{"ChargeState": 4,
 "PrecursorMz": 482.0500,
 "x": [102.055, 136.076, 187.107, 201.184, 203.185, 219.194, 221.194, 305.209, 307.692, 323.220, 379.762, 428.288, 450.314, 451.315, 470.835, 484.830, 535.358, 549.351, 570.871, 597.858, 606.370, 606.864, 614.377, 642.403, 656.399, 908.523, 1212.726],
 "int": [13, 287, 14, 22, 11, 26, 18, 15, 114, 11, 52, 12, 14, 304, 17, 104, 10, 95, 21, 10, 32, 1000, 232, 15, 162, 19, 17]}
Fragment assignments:
451.315: y1
614.377: y2
307.692: y2^2
323.220: b3^2
379.762: b4^2
428.288: b5^2
484.830: b6^2
549.351: b7^2
1212.726: b8
606.864: b8^2
656.399: b9^2
597.858: b8-18^2
136.076: immonium Y
305.209: whole tag
Leading candidate: [iTRAQ8plex]-ALRLPLQ[Deamidated]DVYK[iTRAQ8plex]
Reliability: secure, 98%
Modified residues: an iTRAQ 8-plex tag on the N-terminus, deamidation on Q7 and an iTRAQ 8-plex tag on K11
Chemical formula: C75[13C]14H149N21[15N]2O23
Calculated monoisotopic mass: 1924.1607 Da
Error: +5.3 ppm
Explained intensity: 91%
Backbone bonds with an ion: 8 of 10
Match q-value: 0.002
Source protein: Elongation factor 1 alpha (Q5EUA2)
Residues: 215-225
Taxon: Phaeodactylum tricornutum
Precursor neutral mass: 1924.171 Da

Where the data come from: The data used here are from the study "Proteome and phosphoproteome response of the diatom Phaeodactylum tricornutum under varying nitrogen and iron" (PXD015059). Sample from Phaeodactylum tricornutum. Conditions of this sample: material: cells. Proteins were cut into peptides with trypsin. Acquired on LTQ Orbitrap Velos.